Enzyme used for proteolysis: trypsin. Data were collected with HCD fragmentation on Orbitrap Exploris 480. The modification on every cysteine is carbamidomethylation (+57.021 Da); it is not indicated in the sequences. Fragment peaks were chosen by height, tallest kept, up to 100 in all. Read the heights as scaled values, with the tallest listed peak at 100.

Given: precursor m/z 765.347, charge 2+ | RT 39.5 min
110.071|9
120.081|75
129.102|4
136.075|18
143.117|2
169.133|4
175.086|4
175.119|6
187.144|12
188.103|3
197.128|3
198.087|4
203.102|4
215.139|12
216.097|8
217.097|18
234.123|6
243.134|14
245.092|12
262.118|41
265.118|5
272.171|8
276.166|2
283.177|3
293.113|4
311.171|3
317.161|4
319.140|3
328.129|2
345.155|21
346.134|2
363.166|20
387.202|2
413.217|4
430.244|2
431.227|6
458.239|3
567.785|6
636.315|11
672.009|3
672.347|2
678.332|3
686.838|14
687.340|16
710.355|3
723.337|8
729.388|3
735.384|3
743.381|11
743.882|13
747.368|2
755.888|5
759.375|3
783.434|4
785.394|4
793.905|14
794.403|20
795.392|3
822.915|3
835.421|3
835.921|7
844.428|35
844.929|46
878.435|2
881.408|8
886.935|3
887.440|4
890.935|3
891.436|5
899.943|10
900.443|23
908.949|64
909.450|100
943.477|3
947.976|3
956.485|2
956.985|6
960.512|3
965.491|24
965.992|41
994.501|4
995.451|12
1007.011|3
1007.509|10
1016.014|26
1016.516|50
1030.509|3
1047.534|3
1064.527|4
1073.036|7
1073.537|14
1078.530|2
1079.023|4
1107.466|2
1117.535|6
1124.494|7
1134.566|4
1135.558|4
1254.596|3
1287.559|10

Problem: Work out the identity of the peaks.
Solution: 120.081 -> immonium F | 136.075 -> immonium Y | 175.119 -> y1 | 215.139 -> a2 | 243.134 -> b2 | 276.166 -> y2 | 387.202 -> y3-H2O | 723.337 -> y6 | 881.408 -> y8 | 995.451 -> y9 | 1107.466 -> b10-H2O | 1124.494 -> y10 | 1287.559 -> y11

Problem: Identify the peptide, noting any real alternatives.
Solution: IEYENSAGNFETR, probability 99%
Probably mixed in: FNTIETTLTHSSGPASYGRPR [z=3] - 262.118 -> b2 | 272.171 -> y2 | 363.166 -> b3 | 735.384 -> y6 | 1047.534 -> y10 | 1134.566 -> y11